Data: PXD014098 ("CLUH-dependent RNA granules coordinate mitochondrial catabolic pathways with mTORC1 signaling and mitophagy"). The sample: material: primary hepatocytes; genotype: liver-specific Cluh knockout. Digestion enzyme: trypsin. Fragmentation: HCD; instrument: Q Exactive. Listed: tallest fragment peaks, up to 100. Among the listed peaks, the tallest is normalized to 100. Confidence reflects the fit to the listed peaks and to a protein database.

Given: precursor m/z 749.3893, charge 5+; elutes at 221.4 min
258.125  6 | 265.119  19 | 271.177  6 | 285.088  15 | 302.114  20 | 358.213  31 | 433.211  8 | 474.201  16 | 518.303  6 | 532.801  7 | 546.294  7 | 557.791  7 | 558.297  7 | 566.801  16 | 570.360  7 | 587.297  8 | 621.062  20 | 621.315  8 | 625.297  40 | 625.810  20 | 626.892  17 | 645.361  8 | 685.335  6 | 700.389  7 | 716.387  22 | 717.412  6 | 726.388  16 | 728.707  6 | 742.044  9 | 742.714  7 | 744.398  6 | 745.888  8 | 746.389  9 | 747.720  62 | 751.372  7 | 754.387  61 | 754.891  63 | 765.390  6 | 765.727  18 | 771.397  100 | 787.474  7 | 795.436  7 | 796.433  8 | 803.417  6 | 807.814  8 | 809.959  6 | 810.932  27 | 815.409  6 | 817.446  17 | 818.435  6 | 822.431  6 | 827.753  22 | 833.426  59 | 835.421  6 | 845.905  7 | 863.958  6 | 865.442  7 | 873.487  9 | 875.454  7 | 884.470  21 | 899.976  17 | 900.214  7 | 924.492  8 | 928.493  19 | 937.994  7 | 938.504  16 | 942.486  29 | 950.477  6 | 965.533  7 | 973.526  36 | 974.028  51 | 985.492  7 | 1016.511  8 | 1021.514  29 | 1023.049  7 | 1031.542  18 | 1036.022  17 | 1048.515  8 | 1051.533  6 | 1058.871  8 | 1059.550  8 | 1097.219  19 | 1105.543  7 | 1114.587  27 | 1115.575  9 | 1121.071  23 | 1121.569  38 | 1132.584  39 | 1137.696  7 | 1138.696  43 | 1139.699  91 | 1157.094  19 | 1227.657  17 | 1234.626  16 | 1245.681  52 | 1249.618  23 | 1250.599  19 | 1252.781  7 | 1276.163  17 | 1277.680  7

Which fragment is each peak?
y6: 645.361
y7: 716.387
y8: 817.446
y10: 1021.514
y12++: 625.297
y14++: 745.888
y15++: 795.436
y16++: 863.958
y18++: 985.492
y19++: 1036.022
y20+++: 728.707
y21++: 1121.071
y21+++: 747.720
y22+++: 771.397
y23++: 1249.618
y23+++: 833.426
b4: 433.211
b5: 546.294
b7: 787.474
b9: 1031.542
b10: 1132.584
b10++: 566.801
b11: 1245.681
y3-H2O: 271.177
b10-H2O: 1114.587
b10-NH3: 1115.575
b10-H2O++: 557.791
b11-H2O: 1227.657
b10-H2O++ 13C: 558.297
y14++ 13C: 746.389
y21++ 13C: 1121.569

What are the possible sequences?
- FGLDLKLEDTLWAGLTDQHVKLPMGM[+15.9949]TAENLAAK, probability 85%
- FGLDLKLEDTLWAGLTDQHVKLPM[+15.9949]GMTAENLAAK, probability 15%